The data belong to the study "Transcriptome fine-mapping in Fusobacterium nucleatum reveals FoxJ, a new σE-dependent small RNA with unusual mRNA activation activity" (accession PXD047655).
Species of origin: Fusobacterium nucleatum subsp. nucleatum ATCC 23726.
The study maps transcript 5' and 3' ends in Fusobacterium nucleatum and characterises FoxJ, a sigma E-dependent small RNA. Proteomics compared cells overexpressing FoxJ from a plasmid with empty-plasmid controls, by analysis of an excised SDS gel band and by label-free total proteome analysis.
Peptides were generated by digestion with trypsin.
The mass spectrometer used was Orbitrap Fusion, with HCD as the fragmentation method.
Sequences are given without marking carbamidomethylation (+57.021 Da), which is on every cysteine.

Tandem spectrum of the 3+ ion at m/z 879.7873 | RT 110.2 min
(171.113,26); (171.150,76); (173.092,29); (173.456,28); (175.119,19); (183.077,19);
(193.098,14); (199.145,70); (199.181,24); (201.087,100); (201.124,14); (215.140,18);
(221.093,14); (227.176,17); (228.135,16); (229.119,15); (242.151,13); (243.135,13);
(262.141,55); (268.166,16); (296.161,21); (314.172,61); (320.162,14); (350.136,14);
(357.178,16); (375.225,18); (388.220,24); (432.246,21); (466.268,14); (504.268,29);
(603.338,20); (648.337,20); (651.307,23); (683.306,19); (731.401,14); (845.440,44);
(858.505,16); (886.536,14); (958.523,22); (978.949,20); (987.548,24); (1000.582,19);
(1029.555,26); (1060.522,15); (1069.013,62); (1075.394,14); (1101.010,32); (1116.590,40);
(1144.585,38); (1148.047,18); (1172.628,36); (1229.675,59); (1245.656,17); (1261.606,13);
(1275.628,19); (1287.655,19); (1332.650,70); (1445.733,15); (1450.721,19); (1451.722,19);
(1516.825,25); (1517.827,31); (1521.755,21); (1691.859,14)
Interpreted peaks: 262.141 is y2 +DK, 432.246 is y4 +AV, 1000.582 is y9, 1172.628 is y11 +GD, 1287.655 is y12 +D, 1450.721 is y13 +Y, 1521.755 is y14 +A, 1691.859 is y16 +GL, 1060.522 is y20²⁺, 199.145 is b2 +VV, 1116.590 is b11, 171.150 is a2, 242.151 is internal GLA, 320.162 is internal VGY, 350.136 is internal GYE, 357.178 is internal ADLG, 1451.722 is y13 13C
Proposed sequence: VVVGYEADLGLAYDGDADRLIAVDK - 90%
Chemical formula: C117H185N29O40 | Precursor mass error: +2.5 ppm | Explained intensity: 28% | Neutral mass: 2636.340 Da | Order not fixed by the main ion series: V3-Y5, E6-L9, G10-L11, G15-D16, A17-I21, A22-V23, D24-K25
Probably co-isolated: KLSTVLEEEILTNIR, charge 2, m/z 879.50; its peaks: 175.119 is y1, 858.505 is y7, 987.548 is y8, 1229.675 is y10, 1516.825 is y13